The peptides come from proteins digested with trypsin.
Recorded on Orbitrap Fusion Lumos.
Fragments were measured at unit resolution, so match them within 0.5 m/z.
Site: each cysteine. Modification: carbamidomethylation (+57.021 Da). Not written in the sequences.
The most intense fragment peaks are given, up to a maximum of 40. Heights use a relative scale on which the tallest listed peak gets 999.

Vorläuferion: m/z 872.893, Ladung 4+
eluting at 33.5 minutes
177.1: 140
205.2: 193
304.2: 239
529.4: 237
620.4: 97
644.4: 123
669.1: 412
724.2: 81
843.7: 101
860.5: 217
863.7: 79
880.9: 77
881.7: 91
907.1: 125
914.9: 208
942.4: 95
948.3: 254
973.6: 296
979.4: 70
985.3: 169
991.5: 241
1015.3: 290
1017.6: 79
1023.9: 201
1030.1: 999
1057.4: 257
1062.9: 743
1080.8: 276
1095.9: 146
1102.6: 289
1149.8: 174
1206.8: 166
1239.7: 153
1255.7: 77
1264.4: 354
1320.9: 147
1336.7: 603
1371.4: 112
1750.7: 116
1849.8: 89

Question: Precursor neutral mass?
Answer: Multiplying (m/z − 1.00728) by 4 gives a neutral mass of 3487.543 Da.

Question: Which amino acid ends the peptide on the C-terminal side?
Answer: It is arginine (R).

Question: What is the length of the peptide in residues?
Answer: Its length is 32 residues.

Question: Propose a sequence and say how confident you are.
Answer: GFVVDETTIDDHMSESGGFQPHEITDDGISPR
Confidence in the match: high
Other contenders: none found

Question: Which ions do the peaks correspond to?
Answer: [(529.4, "y5"), (644.4, "y6"), (860.5, "y8"), (973.6, "y9"), (1102.6, "y10"), (1239.7, "y11"), (620.4, "y11(2+)"), (1336.7, "y12"), (669.1, "y12(2+)"), (863.7, "y16(2+)"), (907.1, "y17(2+)"), (1015.3, "y19(2+)"), (1080.8, "y20(2+)"), (1206.8, "y22(2+)"), (1264.4, "y23(2+)"), (1320.9, "y24(2+)"), (880.9, "y24(3+)"), (1371.4, "y25(2+)"), (914.9, "y25(3+)"), (948.3, "y26(3+)"), (991.5, "y27(3+)"), (1062.9, "y29(3+)"), (1095.9, "y30(3+)"), (205.2, "b2"), (304.2, "b3"), (177.1, "a2"), (1849.8, "a18")]